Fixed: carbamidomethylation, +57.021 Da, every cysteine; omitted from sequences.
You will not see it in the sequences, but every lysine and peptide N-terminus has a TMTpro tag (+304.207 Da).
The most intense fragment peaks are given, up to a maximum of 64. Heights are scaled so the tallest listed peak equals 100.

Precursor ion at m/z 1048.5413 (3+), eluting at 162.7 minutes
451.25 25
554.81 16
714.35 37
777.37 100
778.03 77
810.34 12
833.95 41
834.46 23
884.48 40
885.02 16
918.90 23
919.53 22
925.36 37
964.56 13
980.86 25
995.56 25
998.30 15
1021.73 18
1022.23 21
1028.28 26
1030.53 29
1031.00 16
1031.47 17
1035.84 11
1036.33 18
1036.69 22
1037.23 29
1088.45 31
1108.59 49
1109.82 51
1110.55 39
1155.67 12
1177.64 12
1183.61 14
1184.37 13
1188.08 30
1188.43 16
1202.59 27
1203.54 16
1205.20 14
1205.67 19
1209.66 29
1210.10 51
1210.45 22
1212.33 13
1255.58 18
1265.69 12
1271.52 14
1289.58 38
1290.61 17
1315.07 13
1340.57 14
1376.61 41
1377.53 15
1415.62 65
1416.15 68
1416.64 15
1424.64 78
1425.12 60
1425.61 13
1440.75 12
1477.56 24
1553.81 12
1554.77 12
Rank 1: M(+15.99)YVPALIFGQLLTSSNYDDDEK - high, 99%
Modifications: oxidation on M1 | Chemical formula: C129[13C]14H221N27[15N]4O45S | Calculated mass: 3142.6030 Da | Intensity explained: 40% | Bond coverage: 14 of 21 | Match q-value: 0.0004 | Protein match: DNA topoisomerase 2-alpha (TOP2A, P11388) | Location: 135-156 | Precursor neutral mass: 3142.602 Da | Order not fixed by the main ion series: M1-V3, P4-L6, G9-Q10, D19-E21
Identified fragments: y1 451.25; b3 714.35; b11^2 777.37; y4 810.34; b12^2 833.95; b13^2 884.48; y5 925.36; b6 995.56; y6 1088.45; b7 1108.59; b17^2 1109.82; y7 1202.59; y7 iso1 1203.54; b8 1255.58; y8-H2O 1271.52; y8 1289.58; y8 iso1 1290.61; y9 1376.61; y9 iso1 1377.53; b10 1440.75; y10 1477.56; b11 1553.81; b11 iso1 1554.77

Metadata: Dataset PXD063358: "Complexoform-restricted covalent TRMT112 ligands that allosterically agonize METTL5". The sample was obtained from Homo sapiens. The sample: strain: Ramos; material: cells; extract: streptavidin enrichment of probe-labelled proteins (protein-directed ABPP); method: TMT multiplex, MS3, Orbitrap; multiplexed conditions: DMSO or competitors FWG-1A, FWG-1B, FWG-2A, FWG-2B (50 µM, 3 h) followed by alkyne probes FWG-3A, FWG-3B, FWG-4A, FWG-4B (10 µM, 1 h); fraction: 10. Digestion protease: trypsin. Frag. method: CID. MS2 resolution: low (0.5 m/z tolerance).